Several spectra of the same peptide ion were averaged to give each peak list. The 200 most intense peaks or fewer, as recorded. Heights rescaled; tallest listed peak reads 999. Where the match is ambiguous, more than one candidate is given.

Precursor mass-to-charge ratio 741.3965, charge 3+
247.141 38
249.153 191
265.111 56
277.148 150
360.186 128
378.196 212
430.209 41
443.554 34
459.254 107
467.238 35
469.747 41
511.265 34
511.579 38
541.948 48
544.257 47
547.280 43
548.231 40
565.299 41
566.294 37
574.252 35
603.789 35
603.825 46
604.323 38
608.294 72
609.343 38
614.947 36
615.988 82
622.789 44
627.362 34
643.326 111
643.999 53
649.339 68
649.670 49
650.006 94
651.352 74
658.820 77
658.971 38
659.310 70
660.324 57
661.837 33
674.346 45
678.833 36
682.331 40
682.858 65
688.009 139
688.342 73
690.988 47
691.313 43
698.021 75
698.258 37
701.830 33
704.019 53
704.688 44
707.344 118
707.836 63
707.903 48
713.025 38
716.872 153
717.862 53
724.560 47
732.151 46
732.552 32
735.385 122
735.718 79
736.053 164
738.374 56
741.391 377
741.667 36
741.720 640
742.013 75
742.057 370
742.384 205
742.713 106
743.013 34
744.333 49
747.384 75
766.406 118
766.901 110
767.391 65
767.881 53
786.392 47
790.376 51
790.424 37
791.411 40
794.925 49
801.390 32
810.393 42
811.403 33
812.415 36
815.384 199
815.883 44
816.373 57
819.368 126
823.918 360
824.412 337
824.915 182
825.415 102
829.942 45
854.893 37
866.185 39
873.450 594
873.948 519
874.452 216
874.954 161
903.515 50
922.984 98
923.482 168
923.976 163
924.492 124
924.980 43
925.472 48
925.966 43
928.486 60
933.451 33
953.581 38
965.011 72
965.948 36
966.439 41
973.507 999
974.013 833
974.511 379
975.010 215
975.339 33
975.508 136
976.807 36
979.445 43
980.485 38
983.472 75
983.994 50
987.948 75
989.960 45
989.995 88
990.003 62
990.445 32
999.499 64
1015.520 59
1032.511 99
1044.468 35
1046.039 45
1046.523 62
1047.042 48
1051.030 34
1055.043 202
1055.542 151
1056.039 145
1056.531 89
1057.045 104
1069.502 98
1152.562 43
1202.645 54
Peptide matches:
1. IYTVVDVLLHHIQC(+57.02)EVQR (confidence 0.99)
Modified residues: carbamidomethylation on C14 | Formula: C99H160N28O28S | Order not shown by the fragments: D6-V7, H11-I12, C14-R18
Peak annotations:
691.313  y5
819.368  y6
1069.502  y8
603.789  y9²⁺
660.324  y10²⁺
716.872  y11²⁺
823.918  y13²⁺
873.450  y14²⁺
922.984  y15²⁺
973.507  y16²⁺
649.339  y16³⁺
1055.043  y17²⁺
277.148  b2
378.196  b3
790.424  b7
903.515  b8
1046.039  y17-H2O²⁺
1046.523  y17-NH3²⁺
360.186  b3-H2O
459.254  b4-H2O
1015.520  b17-H2O²⁺
249.153  a2
735.385  p-H2O³⁺
741.391  p³⁺
265.111  int YT
649.670  y16³⁺ isotope
650.006  y16³⁺ 2nd isotope
735.718  p-H2O³⁺ isotope
736.053  p-H2O³⁺ 2nd isotope
741.720  p³⁺ isotope
742.057  p³⁺ 2nd isotope
742.384  p³⁺ 3rd isotope
824.412  y13²⁺ isotope
824.915  y13²⁺ 2nd isotope
825.415  y13²⁺ 3rd isotope
873.948  y14²⁺ isotope
874.452  y14²⁺ 2nd isotope
874.954  y14²⁺ 3rd isotope
923.482  y15²⁺ isotope
923.976  y15²⁺ 2nd isotope
924.492  y15²⁺ 3rd isotope
974.013  y16²⁺ isotope
974.511  y16²⁺ 2nd isotope
975.010  y16²⁺ 3rd isotope
1047.042  y17-NH3²⁺ isotope
1055.542  y17²⁺ isotope
1056.039  y17²⁺ 2nd isotope
1056.531  y17²⁺ 3rd isotope

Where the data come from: Organism(s): Zea mays. The spectra were recorded with CID fragmentation.